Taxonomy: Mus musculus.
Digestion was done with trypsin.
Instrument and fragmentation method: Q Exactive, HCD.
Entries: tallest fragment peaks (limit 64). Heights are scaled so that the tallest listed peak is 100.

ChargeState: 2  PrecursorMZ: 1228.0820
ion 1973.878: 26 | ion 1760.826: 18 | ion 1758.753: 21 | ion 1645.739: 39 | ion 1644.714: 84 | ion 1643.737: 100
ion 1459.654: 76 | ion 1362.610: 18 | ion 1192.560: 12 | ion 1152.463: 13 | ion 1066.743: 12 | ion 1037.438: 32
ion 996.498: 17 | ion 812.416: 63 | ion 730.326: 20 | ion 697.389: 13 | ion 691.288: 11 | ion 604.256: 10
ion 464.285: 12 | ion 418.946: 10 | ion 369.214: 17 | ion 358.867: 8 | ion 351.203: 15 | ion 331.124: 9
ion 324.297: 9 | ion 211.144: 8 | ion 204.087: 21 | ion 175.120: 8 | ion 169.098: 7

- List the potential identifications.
  1) APISLSQDPSPPLN(deam)GSTTSC(cam)GPDR (0.99)

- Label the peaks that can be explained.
    175.120 y1 +R
  604.256 y5
  691.288 y6 +S
  1037.438 y10
  1152.463 y11 +N(deam)
  1362.610 y13 +PL
  1459.654 y14 +P
  730.326 y14^2+
  1643.737 y16 +PS
  1758.753 y17 +D
  1973.878 y19 +SQ
  1192.560 y23^2+
  169.098 b2 +AP
  369.214 b4 +IS
  697.389 b7 +LSQ
  812.416 b8 +D
  996.498 b10 +PS
  351.203 b4-18
  464.285 b5-18
  211.144 int PI
  331.124 int SQD

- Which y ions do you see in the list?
  y1, y5, y6, y10, y11, y13, y14, y16, y17, y19 and y23.